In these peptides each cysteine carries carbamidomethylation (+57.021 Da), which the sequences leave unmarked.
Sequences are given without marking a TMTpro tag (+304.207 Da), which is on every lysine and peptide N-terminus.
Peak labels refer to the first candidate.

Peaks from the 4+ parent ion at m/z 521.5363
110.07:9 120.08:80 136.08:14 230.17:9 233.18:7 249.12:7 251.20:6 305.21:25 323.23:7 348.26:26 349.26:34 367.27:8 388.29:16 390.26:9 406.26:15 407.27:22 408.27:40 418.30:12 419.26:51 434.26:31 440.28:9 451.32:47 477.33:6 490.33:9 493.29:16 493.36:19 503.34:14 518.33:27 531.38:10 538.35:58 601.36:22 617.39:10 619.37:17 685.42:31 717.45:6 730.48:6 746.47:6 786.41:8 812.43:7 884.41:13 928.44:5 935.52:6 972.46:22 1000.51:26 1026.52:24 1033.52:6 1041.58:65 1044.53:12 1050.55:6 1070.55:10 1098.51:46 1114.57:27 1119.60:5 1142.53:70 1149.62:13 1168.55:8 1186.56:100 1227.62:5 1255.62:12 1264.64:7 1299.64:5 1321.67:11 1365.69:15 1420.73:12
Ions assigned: y1 (451.32), y2 (538.35), y3 (685.42), y6 (1050.55), y7 (1149.62), y8 (1264.64), y9 (1365.69), b1 (419.26), b2 (518.33), b3 (619.37), b8 (1186.56), b9 (1299.64), y5-H2O(2+) (440.28), y6-NH3 (1033.52), b3-H2O (601.36), b8-H2O (1168.55), a2 (490.33), imm. F (120.08), cleaved tag (305.21)
Suggested sequence: NVTVTDVDIVFSK and a calcium ion in place of two protons (+37.947 Da), position not fixed by the fragments (confidence 0.90)
Protein's organism: Rattus norvegicus

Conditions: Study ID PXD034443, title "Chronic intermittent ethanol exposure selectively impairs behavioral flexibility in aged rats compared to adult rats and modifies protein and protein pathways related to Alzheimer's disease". The origin of the sample is Rattus norvegicus. Sample conditions: material: hippocampus; time: aged (70 weeks old at start); tmt mix: ethanol gavage and water gavage rats; fraction: 17. Digestion was done with trypsin. MS instrument: Q Exactive HF.